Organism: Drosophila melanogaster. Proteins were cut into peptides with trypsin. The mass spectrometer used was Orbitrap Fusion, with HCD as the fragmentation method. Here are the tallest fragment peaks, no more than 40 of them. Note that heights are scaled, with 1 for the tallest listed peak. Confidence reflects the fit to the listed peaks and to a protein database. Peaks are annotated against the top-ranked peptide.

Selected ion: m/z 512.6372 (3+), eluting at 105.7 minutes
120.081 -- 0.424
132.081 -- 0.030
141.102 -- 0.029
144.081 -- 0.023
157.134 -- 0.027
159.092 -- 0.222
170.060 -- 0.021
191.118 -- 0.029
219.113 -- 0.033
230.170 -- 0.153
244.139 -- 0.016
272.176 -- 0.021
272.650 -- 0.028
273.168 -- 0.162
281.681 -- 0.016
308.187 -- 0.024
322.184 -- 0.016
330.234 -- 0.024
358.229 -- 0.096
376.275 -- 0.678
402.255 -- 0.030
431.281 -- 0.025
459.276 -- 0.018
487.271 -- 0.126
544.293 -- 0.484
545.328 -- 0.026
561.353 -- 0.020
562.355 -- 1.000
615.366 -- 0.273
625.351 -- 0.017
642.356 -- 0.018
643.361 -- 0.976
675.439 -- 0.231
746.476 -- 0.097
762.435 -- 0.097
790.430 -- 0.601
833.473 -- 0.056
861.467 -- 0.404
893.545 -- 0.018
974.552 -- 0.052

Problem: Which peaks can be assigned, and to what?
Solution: 376.275 y1 +K(tmt), 562.355 y2 +W, 281.681 y2++, 675.439 y3 +L, 746.476 y4 +A, 893.545 y5 +F, 358.229 b1 +(tmt)-Q, 487.271 b2 +E, 544.293 b3 +G, 643.361 b4 +V, 790.430 b5 +F, 861.467 b6 +A, 974.552 b7 +L, 545.328 y2-NH3, 273.168 y2-NH3++, 625.351 b4-H2O, 330.234 a1, 459.276 a2, 615.366 a4, 762.435 a5, 833.473 a6, 191.118 internal FA-CO, 219.113 internal FA, 120.081 immonium F, 159.092 immonium W, 230.170 intact tag

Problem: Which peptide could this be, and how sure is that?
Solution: (tmt)-QEGVFALWK(tmt) 99%

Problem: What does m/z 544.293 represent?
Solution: The peak at m/z 544.293 is assigned to b3, which represents the first 3 residues (QEG), charge 1+.